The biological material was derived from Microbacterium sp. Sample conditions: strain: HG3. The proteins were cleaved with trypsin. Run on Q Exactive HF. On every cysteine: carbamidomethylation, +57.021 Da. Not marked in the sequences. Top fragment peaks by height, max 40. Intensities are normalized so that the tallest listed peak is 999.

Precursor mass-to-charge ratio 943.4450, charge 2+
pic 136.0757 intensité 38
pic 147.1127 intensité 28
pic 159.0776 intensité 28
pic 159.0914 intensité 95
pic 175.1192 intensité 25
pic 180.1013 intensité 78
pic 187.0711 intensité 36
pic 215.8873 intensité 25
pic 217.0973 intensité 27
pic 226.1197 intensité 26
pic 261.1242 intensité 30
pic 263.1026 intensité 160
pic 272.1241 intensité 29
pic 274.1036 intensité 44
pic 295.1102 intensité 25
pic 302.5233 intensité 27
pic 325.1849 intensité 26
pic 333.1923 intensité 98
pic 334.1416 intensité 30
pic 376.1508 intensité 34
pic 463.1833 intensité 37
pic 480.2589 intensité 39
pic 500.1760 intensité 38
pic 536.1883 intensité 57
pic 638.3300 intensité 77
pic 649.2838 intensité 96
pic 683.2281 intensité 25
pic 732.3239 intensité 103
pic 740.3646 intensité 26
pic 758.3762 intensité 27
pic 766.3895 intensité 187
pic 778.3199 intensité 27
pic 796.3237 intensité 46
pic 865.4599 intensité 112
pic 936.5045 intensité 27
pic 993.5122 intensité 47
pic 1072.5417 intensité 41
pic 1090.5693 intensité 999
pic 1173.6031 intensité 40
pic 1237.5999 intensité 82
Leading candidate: FDASDLM[+15.9949]PGAVGAGTFWK (confidence 0.99)
PTMs: oxidation on M7; Calculated mass: 1884.8716 Da; Precursor error: +2.0 ppm; Intensity explained: 86%; Cleavages seen: 13 of 17; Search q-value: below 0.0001; Precursor neutral mass: 1884.875 Da; Order not fixed by the main ion series: F1-D2, S4-D5, G12-A13, G14-T15
Peak annotations: [(147.11, "y1"), (159.08, "int. AS"), (159.09, "imm W"), (187.07, "int. DA"), (226.12, "int. PGA"), (263.10, "b2"), (274.10, "int. DAS"), (325.18, "int. PGAV"), (333.19, "y2"), (334.14, "b3"), (376.15, "int. DLM[+15.9949]"), (463.18, "int. SDLM[+15.9949]"), (480.26, "y3"), (536.19, "b5"), (638.33, "y5"), (649.28, "b6"), (732.32, "b7-CH4SO"), (766.39, "y7"), (778.32, "b7-H2O"), (796.32, "b7"), (865.46, "y8"), (936.50, "y9"), (993.51, "y10"), (1072.54, "y11-H2O"), (1090.57, "y11"), (1173.60, "y12-CH4SO"), (1237.60, "y12")]